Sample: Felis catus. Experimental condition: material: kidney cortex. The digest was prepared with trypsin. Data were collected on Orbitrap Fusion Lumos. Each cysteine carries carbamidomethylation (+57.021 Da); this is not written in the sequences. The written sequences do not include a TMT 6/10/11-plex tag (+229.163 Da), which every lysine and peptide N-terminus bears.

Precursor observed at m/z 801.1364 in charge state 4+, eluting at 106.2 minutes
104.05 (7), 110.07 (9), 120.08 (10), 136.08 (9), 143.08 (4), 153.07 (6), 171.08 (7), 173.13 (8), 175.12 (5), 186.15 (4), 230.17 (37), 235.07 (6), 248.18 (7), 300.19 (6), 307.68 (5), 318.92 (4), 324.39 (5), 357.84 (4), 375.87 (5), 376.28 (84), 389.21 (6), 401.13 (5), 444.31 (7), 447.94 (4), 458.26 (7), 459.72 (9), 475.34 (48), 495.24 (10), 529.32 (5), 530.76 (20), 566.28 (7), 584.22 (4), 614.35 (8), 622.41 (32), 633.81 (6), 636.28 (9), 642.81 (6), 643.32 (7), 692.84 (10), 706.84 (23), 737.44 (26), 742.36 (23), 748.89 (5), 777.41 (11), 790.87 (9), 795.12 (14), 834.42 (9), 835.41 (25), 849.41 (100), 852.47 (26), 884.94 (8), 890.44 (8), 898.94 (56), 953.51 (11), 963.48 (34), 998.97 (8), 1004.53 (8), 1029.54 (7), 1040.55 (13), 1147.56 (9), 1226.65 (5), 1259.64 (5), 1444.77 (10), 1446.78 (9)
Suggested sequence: GGNVGYGEPSHQADVVMSM(+15.99)STDDFVK, probability 0.60; alternatively GGNVGYGEPSHQADVVM(+15.99)SMSTDDFVK, probability 0.40
The doubt is over which residue is modified.
Observed mass: 3200.516 Da
Peak annotations (best match):
mz,ion
376.28,y1+
475.34,y2+
622.41,y3+
737.44,y4+
852.47,y5+
953.51,y6+
1040.55,y7+
458.26,b3+
614.35,b5+
777.41,b6+
963.48,b8+
1147.56,b10+
642.81,b11++
706.84,b12++
742.36,b13++
849.41,b15++
898.94,b16++
633.81,b11-H2O++
790.87,b14-H2O++
998.97,b18-H2O++
235.07,SM(+15.99) internal
636.28,PSHQAD internal
104.05,immonium M
110.07,immonium H
120.08,immonium F
136.08,immonium Y
230.17,tag ion
643.32,b11++ M+1